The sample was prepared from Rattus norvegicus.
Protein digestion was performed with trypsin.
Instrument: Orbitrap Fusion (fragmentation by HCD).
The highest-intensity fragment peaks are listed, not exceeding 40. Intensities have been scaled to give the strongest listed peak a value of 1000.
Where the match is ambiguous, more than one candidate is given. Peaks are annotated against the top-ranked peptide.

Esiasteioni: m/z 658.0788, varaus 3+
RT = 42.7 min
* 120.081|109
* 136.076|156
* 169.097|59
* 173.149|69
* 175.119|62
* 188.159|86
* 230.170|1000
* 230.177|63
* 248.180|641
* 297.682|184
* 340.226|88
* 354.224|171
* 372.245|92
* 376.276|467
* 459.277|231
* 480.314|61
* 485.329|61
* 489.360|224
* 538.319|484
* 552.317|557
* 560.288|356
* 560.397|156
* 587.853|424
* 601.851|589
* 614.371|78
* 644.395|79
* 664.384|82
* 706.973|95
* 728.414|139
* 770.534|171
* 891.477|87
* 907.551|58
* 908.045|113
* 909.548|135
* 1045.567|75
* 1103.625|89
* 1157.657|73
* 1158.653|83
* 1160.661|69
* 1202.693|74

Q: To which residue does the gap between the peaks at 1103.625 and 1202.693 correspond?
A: Gap of 99.068 observed, consistent with residue mass 99.068 for valine (V).

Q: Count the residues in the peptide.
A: It has 11 residues.

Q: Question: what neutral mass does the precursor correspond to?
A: First m/z − 1.00728, then × 3: 1971.215 Da.

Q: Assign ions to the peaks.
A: 376.276 is y1 +K[+229.1629] | 489.360 is y2 +L | 560.397 is y3 +A | 770.534 is y5 +IP | 706.973 is y8(2+) +K[+229.1629]WV | 560.288 is b3 +[+229.1629]-TND | 459.277 is b4(2+) +K[+229.1629] | 1103.625 is b5 +W | 552.317 is b5(2+) | 1202.693 is b6 +V | 601.851 is b6(2+) | 230.170 is intact tag

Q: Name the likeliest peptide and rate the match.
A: [+229.1629]-TNDK[+229.1629]WVIPALK[+229.1629]
Est. probability: 0.99

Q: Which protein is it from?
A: ubiquitinyl hydrolase 1 (Usp9x, A0A0G2K2C7), residues 561 to 571.

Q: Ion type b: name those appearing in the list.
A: b3, b4, b5 and b6.